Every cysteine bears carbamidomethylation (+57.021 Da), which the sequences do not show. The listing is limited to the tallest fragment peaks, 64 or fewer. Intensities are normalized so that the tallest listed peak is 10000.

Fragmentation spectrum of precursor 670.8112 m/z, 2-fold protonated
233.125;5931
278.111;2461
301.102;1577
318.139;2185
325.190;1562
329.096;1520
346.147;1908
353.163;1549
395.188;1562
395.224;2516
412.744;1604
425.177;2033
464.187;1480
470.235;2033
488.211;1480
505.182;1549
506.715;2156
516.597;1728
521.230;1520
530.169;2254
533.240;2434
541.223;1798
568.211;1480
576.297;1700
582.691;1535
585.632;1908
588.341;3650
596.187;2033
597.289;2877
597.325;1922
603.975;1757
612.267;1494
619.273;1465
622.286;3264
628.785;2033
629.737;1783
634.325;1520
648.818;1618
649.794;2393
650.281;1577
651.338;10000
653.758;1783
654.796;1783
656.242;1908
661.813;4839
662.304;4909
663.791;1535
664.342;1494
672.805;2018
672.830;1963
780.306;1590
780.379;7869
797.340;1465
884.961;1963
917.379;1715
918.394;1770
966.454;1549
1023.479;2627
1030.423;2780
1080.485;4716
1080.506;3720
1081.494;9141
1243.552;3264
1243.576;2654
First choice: PYGGWEGQATFK, 99%
Precursor error: -8.8 ppm | Order not fixed by the main ion series: G7-A9, T10-K12
Matched peaks:
- a2, 233.125
- internal YGG, 278.111
- b3, 318.139
- y3, 395.224
- internal YGGW, 464.187
- y5-H2O, 576.297
- y11++, 622.286
- y6, 651.338
- precursor-H2O++, 661.813
- precursor-NH3++, 662.304
- y7, 780.379
- y8, 966.454
- y9, 1023.479
- b10-NH3, 1030.423
- y10, 1080.506
- y11, 1243.576

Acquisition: Sample conditions: organism: Macaca fascicularis; material: sperm. The proteins had been digested by trypsin. Instrument for these spectra: timsTOF Pro.